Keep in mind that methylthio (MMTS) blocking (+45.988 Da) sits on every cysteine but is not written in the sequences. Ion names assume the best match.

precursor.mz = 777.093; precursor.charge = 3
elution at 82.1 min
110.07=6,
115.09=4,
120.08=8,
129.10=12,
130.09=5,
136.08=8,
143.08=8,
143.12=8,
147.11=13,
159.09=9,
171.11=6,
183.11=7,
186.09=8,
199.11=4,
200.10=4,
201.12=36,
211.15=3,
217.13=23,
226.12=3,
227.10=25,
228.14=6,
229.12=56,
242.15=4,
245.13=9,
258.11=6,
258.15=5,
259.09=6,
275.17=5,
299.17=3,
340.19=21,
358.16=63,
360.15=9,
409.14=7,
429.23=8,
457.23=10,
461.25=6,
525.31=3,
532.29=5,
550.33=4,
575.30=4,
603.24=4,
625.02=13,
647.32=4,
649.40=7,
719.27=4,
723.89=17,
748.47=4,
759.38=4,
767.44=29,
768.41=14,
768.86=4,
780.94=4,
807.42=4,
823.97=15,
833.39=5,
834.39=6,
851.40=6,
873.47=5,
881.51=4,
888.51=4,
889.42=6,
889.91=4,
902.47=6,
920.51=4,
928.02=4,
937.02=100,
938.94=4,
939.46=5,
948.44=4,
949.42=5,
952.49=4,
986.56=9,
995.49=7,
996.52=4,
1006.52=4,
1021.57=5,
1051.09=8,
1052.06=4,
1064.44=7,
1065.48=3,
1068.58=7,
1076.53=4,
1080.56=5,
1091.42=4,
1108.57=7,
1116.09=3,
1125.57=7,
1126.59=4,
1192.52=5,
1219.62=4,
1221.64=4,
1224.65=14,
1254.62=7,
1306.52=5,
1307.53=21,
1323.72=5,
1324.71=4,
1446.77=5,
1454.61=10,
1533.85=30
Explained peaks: 147.11 is y1 | 525.31 is y4 | 881.51 is y7 | 996.52 is y8 | 1125.57 is y9 | 1224.65 is y10 | 1323.72 is y11 | 1533.85 is y13 | 767.44 is y13^2 | 823.97 is y14^2 | 937.02 is y16^2 | 986.56 is y17^2 | 1051.09 is y18^2 | 229.12 is b2 | 358.16 is b3 | 457.23 is b4 | 129.10 is y1-H2O | 130.09 is y1-NH3 | 1108.57 is y9-NH3 | 928.02 is y16-H2O^2 | 201.12 is a2 | 429.23 is a4 | 199.11 is PE-CO internal | 211.15 is LP internal | 227.10 is PE internal | 259.09 is EE internal | 340.19 is PEL internal | 550.33 is PELPL internal | 136.08 is Y immonium
Sequences that fit: {"VEEVPELPLVVEDKVESYKK": "near certain"}
Calculated monoisotopic mass: 2328.2464 Da | Intensity explained: 54% | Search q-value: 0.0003 | Order taken from the database: V1-E2, P5-E6, P8-L9, K14-E16, S17-K19

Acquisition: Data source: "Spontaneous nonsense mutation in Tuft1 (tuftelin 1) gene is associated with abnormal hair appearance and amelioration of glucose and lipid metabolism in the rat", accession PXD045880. The sample was sourced from Rattus norvegicus. Conditions of this sample: strain: BXH6 recombinant inbred; material: liver; genotype: wild type. Digestion enzyme: trypsin. Fragmentation was carried out by HCD, with Orbitrap Exploris 480 as the instrument.